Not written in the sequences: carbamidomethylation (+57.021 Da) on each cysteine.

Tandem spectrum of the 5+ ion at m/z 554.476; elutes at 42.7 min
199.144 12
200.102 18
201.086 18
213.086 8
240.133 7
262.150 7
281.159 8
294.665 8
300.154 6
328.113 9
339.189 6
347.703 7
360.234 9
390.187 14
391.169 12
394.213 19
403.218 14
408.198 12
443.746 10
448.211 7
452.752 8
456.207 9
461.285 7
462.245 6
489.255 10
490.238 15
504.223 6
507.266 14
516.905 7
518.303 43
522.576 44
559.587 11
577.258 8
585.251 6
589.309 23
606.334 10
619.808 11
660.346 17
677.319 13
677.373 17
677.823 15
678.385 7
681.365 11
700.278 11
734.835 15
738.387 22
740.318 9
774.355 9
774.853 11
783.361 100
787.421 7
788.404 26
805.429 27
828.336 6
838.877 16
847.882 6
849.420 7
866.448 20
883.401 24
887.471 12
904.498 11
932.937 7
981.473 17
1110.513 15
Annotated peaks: 199.144 is VV internal; 200.102 is b2+; 201.086 is AE internal; 213.086 is PD internal; 294.665 is b6-H2O++; 300.154 is VAE internal; 328.113 is PDD internal; 339.189 is b7++; 360.234 is y3+; 390.187 is b4-H2O+; 391.169 is b4-NH3+; 394.213 is b8-H2O++; 403.218 is b8++; 408.198 is b4+; 443.746 is b9-H2O++; 452.752 is b9++; 456.207 is PDDK internal; 461.285 is y4+; 489.255 is b5-H2O+; 490.238 is b5-NH3+; 507.266 is b5+; 518.303 is y5+; 522.576 is y14+++; 585.251 is PDDKE internal; 589.309 is b6-NH3+; 606.334 is b6+; 619.808 is y11++; 660.346 is b7-NH3+; 677.319 is y12++; 677.373 is b7+; 677.823 is y12++ iso1; 681.365 is y6+; 700.278 is PDDKED internal; 734.835 is y13++; 738.387 is y7+; 774.355 is y14-H2O++; 774.853 is y14-NH3++; 783.361 is y14++; 787.421 is b8-H2O+; 788.404 is b8-NH3+; 805.429 is b8+; 838.877 is y15-H2O++; 847.882 is y15++; 849.420 is y8-NH3+; 866.448 is y8+; 883.401 is y16++; 887.471 is b9-NH3+; 904.498 is b9+; 932.937 is y17++; 981.473 is y9+; 1110.513 is y10+
Interpretation: QAAHVVAQVVAEPDDKEDQGYGTGKR (almost certain)
Calculated mass: 2767.3525 Da; Share of listed intensity explained: 90%; Bonds covered: 21 of 25; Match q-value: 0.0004; Source protein: Myosin heavy chain V (MyoV, Q9U487); Location: 1120-1145; Order taken from the database: Q1-A2, A3-H4, G24-R26

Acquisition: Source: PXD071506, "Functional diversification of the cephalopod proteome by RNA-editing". Species listed for the study: Homo sapiens and Doryteuthis pealeii. enzyme=trypsin. MS instrument: Orbitrap Exploris 480 | fragmentation: HCD.